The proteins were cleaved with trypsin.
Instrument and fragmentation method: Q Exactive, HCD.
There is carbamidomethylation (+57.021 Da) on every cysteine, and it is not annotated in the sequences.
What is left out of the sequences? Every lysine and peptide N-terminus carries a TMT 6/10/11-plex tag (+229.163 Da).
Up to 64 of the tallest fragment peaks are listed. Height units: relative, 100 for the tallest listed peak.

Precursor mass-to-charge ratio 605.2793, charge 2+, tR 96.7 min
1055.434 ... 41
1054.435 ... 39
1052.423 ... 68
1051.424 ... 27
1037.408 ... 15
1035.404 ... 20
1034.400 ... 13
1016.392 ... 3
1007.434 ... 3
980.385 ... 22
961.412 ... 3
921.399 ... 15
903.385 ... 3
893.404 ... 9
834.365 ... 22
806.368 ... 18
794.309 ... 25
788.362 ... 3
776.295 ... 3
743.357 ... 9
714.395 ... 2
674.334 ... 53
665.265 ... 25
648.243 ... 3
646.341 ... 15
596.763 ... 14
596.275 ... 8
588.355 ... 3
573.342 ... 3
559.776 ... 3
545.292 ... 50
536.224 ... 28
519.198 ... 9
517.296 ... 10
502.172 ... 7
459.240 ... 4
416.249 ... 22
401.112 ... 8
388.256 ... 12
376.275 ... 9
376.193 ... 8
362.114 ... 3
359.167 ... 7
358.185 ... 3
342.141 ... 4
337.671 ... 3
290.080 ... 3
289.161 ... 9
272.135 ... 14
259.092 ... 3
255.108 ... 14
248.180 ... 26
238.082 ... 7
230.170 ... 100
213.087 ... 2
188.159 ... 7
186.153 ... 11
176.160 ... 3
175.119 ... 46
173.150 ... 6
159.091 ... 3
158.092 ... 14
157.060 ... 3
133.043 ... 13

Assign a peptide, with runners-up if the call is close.
WEECSNR 99%

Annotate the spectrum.
y1 (175.119), y2 (289.161), y3 (376.193), y4 (536.224), y5 (665.265), y6 (794.309), b1 (416.249), b2 (545.292), b3 (674.334), b4 (834.365), b5 (921.399), y1-NH3 (158.092), y2-NH3 (272.135), y3-H2O (358.185), y3-NH3 (359.167), y4-NH3 (519.198), y5-NH3 (648.243), y6-H2O (776.295), b5-H2O (903.385), a1 (388.256), a2 (517.296), a3 (646.341), a4 (806.368), a5 (893.404), precursor-H2O 2+ (596.275), precursor-NH3 2+ (596.763), internal EE (259.092), internal EC (290.080), internal CSN (362.114), imm(C(cam)) (133.043), imm(W) (159.091), tag ion (230.170)

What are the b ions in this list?
b1, b2, b3, b4 and b5.

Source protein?
Starch-binding domain-containing protein 1 (STBD1, O95210), residues 334 to 340.

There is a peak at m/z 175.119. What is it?
The ion y1 accounts for m/z 175.119: the last residue (R), charge 1+.

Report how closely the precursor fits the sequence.
The calculated m/z is 605.2796, so the error is -0.5 ppm.